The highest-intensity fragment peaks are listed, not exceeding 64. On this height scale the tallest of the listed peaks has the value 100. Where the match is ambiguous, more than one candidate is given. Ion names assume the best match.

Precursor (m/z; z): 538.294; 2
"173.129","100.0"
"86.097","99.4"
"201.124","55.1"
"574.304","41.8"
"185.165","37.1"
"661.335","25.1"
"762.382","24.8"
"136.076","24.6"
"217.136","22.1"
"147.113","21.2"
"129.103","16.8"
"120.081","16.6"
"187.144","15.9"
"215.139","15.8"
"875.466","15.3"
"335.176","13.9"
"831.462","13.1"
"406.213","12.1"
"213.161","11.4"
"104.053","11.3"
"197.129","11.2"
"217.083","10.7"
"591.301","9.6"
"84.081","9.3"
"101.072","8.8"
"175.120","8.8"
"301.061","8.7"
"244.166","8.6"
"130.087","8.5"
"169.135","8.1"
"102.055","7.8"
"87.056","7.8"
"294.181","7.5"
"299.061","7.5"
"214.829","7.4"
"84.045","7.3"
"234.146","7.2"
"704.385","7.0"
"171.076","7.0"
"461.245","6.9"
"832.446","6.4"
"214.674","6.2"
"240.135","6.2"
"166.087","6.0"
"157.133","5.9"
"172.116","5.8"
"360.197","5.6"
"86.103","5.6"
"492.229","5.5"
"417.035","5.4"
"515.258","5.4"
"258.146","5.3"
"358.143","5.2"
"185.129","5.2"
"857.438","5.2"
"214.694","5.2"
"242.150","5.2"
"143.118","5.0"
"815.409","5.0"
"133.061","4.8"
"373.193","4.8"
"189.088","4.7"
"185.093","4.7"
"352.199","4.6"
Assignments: y1 +K = 147.113, y3 +GM = 335.176, y4 +A = 406.213, y6 +PA = 574.304, y7 +S = 661.335, y8 +T = 762.382, y9 +L = 875.466, b2 +SL = 201.124, y1-H2O = 129.103, y1-NH3 = 130.087, a2 = 173.129, int TS-H2O = 171.076, int SP = 185.093, int LT-CO = 187.144, int TS = 189.088, int LT-H2O = 197.129, int LT = 215.139, int PAA = 240.135, Imm-K-NH3 = 84.081, Imm-L/I = 86.097, Imm-M = 104.053
Possible sequences: {"SLLTSPAAGMK": "99%"}
Molecular formula: C46H82N12O15S; Calculated monoisotopic mass: 1074.5743 Da; Intensity explained: 59%; Protein: Nuclear protein MDM1 (Mdm1, Q9D067); Protein positions: 577-587; Species: Mus musculus; Observed mass: 1074.573 Da; Peptide ends: one end was not made by the enzyme; Order not fixed by the main ion series: S1-L2, P6-A7, G9-M10

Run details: The study covers Bos taurus and Mus musculus. Experimental condition: material: retina serial section; section number: 4. The protease used was trypsin. The peptide ions were fragmented by HCD; the mass spectrometer was Q Exactive HF.